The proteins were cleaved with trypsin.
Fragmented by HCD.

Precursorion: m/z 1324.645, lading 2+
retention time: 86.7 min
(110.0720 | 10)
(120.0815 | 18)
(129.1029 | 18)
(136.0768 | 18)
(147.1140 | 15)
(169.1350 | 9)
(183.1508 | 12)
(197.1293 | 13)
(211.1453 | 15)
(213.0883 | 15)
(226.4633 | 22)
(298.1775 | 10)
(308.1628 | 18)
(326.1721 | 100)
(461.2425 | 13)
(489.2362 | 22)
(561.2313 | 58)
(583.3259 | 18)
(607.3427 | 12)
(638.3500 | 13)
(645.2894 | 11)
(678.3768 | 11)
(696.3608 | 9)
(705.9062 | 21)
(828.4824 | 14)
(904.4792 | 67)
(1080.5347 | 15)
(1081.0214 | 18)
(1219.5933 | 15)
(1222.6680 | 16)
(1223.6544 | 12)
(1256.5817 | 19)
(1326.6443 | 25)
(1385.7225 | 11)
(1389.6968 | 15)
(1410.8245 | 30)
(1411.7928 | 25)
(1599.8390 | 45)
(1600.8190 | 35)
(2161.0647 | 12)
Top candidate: no confident match